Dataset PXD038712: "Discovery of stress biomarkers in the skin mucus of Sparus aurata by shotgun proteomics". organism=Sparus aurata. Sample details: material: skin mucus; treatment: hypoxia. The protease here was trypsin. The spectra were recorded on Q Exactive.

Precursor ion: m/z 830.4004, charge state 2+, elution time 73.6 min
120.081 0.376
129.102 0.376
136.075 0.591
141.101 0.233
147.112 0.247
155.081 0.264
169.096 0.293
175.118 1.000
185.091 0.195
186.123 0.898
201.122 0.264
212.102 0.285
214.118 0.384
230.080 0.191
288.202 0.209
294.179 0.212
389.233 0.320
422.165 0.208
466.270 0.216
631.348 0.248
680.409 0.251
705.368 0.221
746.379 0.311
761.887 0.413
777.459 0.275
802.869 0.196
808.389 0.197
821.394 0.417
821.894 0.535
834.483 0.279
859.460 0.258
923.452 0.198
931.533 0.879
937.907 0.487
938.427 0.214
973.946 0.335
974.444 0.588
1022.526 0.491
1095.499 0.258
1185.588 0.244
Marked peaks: 136.075 [Imm-Y]; 175.118 [y(1)]; 288.202 [y(2)]; 631.348 [y(5)]; 746.379 [y(6)]; 821.394 [p-H2O++]; 821.894 [p-NH3++]; 859.460 [y(7)]; 1022.526 [y(8)]; 1185.588 [y(9)]
Interpretation: QSGTTYYIDTNQLR, very strong, 99%
PTMs: none
Formula: C71H110N20O26
Calculated mass: 1658.7900 Da
Bond coverage: 7 of 13
From protein: Actin-like protein 6A (ACTL6A, A0A671YZZ8)
Position in protein: 64-77
Protein's organism: Sparus aurata
Residues the ladder does not order: Q1-T5, T10-Q12